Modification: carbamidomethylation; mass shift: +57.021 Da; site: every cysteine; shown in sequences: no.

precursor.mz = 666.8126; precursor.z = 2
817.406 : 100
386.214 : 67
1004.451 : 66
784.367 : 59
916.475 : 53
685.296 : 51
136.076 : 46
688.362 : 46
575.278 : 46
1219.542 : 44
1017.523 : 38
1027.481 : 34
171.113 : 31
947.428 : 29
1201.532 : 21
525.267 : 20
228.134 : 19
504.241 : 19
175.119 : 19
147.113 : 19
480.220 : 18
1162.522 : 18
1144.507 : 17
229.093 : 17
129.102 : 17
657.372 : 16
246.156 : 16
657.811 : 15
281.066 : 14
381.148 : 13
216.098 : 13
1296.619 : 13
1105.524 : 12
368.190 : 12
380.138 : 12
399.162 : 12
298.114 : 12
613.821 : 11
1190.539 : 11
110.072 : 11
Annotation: 129.10 y1-H2O, 136.08 Y immonium, 147.11 y1, 171.11 b2, 216.10 int. NT, 228.13 b3, 368.19 b5-H2O, 525.27 y4, 657.81 p-H2O++, 685.30 y5, 784.37 y6, 947.43 y7, 1004.45 y8, 1144.51 y10-H2O, 1162.52 y10, 1201.53 y11-H2O, 1219.54 y11
Likeliest peptide: LGGTGYVCNTYK (0.90)
Mods: only the fixed ones; Chemical formula: C58H89N15O19S; Calculated monoisotopic mass: 1331.6180 Da; Neutral mass: 1331.611 Da; Residues the ladder does not order: N9-Y11

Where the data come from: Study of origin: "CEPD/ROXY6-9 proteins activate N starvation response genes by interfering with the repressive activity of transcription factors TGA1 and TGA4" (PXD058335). The sample originates from Arabidopsis thaliana. The sample was digested using trypsin. Mass spectrometer: Q Exactive HF. The peak lists were processed by MaxQuant, which moves fragments of known charge to their 1+ m/z.